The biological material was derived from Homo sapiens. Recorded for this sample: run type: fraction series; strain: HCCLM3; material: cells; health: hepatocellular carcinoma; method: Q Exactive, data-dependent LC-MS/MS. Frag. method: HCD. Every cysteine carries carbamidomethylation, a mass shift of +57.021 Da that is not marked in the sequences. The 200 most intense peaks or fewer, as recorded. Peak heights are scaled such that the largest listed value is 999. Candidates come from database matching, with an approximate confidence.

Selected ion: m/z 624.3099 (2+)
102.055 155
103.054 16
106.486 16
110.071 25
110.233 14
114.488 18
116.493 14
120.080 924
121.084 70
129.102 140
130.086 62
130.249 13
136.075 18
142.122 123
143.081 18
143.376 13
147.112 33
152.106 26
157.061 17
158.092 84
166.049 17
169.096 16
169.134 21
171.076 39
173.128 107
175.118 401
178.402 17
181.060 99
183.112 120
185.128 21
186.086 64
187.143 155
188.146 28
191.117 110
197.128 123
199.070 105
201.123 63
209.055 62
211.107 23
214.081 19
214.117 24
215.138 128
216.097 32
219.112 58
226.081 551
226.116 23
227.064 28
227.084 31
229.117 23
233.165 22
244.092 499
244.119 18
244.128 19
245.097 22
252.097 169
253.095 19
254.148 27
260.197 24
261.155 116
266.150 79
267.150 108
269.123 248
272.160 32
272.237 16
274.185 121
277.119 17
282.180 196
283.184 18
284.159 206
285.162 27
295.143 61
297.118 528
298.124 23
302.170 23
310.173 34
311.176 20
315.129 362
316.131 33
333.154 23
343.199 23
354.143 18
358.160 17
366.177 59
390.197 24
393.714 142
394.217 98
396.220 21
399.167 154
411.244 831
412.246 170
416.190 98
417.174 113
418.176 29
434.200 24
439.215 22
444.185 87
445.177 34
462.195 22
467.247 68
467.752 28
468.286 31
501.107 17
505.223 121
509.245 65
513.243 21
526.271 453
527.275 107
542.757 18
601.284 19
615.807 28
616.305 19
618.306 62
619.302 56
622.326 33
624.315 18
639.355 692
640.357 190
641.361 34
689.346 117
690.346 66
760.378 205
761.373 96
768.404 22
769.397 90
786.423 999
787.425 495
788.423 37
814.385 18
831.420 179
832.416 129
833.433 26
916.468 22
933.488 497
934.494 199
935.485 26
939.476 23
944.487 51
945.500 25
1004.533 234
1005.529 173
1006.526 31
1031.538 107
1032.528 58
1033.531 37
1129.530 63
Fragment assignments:
ion	m/z
y1 +R	175.118
y2 +V	274.185
y3 +H	411.244
y4 +D	526.271
y5 +L	639.355
y6 +F	786.423
y6(2+)	393.714
y7 +F	933.488
y7(2+)	467.247
y8 +A	1004.533
b2 +EN	244.092
b3 +A	315.129
b4 +F	462.195
y1-NH3	158.092
y4-NH3	509.245
y5-NH3	622.326
y6-NH3	769.397
y7-NH3	916.468
b2-H2O	226.081
b2-NH3	227.064
b3-H2O	297.118
b4-H2O	444.185
a1	102.055
a2	216.097
a4	434.200
internal NA	186.086
internal AF-CO	191.117
internal LD-CO	201.123
internal AF	219.112
internal LD	229.117
internal FF-CO	267.150
internal FF	295.143
internal NAF	333.154
internal AFF	366.177
internal FLDH	513.243
immonium H	110.071
immonium F	120.080
immonium F+i	121.084
b2-H2O+i	227.084
b2+i	245.097
b3-H2O+i	298.124
b3+i	316.131
y6(2+)+i	394.217
y3+i	412.246
y7(2+)+i	467.752
y4+i	527.275
y5+i	640.357
y5+2i	641.361
y6+i	787.425
y6+2i	788.423
y7+i	934.494
y8+i	1005.529
y8+2i	1006.526
Putative peptide: ENAFFLDHVR, 99%
PTMs: none
Formula: C57H82N16O16
Precursor mass error: -3.4 ppm
Explained intensity: 66%
Bond coverage: 8 of 9
Protein match: Unconventional myosin-Ic (MYO1C, O00159)
Residues: 804-813
Measured neutral mass: 1246.605 Da
Stretches of unproven order: E1-N2